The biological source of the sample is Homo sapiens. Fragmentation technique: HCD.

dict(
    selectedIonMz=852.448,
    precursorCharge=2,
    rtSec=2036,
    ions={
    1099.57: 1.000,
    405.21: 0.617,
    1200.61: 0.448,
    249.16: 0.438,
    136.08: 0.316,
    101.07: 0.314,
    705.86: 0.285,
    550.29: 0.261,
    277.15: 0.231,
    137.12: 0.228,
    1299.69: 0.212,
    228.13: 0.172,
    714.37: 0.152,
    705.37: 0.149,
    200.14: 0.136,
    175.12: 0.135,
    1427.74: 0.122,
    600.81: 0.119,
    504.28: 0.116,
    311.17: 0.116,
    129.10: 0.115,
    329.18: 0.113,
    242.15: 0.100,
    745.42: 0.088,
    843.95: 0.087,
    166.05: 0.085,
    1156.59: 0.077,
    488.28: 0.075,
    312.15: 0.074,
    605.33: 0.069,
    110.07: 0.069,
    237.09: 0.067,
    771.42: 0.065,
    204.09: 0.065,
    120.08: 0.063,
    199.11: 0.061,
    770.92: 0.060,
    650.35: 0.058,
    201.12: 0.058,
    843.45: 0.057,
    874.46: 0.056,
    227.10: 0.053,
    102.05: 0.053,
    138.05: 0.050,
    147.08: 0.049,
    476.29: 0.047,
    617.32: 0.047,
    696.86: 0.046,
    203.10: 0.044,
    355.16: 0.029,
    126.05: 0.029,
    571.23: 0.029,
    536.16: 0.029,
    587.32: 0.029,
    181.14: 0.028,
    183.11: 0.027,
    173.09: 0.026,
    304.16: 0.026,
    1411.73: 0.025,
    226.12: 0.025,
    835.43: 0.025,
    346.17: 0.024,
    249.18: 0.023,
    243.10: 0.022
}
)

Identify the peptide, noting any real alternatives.
YIQVTPQEKEAIER
Confidence in the match: secure

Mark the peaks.
101.07: imm Q, 102.05: imm E, 136.08: imm Y, 175.12: y1, 183.11: int VT-H2O, 199.11: int TP, 200.14: int QV-CO, 201.12: int VT, 226.12: int PQ, 228.13: int QV, 242.15: int IQ, 249.16: a2, 277.15: b2, 304.16: y2, 311.17: int QVT-H2O, 329.18: int QVT, 355.16: int PQE, 405.21: b3, 476.29: a4, 488.28: y4, 504.28: b4, 550.29: y9 2+, 587.32: b5-H2O, 600.81: y10 2+, 605.33: b5, 617.32: y5, 650.35: y11 2+, 705.37: y12-H2O 2+, 705.86: y12-NH3 2+, 714.37: y12 2+, 745.42: y6, 770.92: y13 2+, 771.42: y13 2+ isotope, 843.45: precursor-H2O 2+, 843.95: precursor-NH3 2+, 874.46: y7, 1099.57: y9, 1200.61: y10, 1299.69: y11, 1427.74: y12

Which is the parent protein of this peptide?
UV excision repair protein RAD23 homolog A (RAD23A, P54725), residues 313 to 326 (shared; other genes: 1).

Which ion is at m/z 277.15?
m/z 277.15 represents b2, namely the first 2 residues (YI), charge 1+.

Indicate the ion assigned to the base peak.
The peak at m/z 1099.57 is the ion y9, which here means the last 9 residues (PQEKEAIER), charge 1+.